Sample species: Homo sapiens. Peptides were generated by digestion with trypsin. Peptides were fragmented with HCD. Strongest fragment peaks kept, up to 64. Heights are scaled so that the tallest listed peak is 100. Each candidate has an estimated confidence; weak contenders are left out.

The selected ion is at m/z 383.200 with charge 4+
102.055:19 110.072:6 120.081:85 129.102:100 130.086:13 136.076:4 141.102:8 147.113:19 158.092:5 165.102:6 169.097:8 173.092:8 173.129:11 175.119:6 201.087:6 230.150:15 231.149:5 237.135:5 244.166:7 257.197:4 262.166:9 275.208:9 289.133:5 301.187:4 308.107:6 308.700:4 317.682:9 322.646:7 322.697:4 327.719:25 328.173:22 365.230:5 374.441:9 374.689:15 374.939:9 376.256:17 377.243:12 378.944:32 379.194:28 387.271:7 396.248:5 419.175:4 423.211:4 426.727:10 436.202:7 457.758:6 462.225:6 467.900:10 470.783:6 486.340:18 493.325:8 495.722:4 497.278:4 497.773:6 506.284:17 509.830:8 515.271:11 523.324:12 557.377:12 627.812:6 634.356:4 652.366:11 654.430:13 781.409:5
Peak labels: 147.113 is y1 +K; 275.208 is y2 +K; 376.256 is y3 +T; 523.324 is y4 +F; 262.166 is y4++; 652.366 is y5 +E; 781.409 is y6 +E; 426.727 is y7++ +A; 627.812 is y10++ +C[Carbamidomethyl]KN; 467.900 is y11+++ +F; 436.202 is b3 +KFC[Carbamidomethyl]; 129.102 is y1-H2O; 130.086 is y1-NH3; 257.197 is y2-H2O; 634.356 is y5-H2O; 317.682 is y5-H2O++; 419.175 is b3-NH3; 495.722 is b8-NH3++; 378.944 is parent-NH3++++; 102.055 is imm. E; 120.081 is imm. F; 379.194 is parent-NH3++++ M+1
Peptide: KFC[Carbamidomethyl]KNAEEFTKK
Confidence: 0.99
Other possibilities: none
Modified residues: carbamidomethylation on C3
Chemical formula: C68H108N18O20S
Theoretical neutral mass: 1528.7708 Da
Backbone bonds with an ion: 10 of 11
Observed mass: 1528.771 Da
Residues the ladder does not order: K4-N5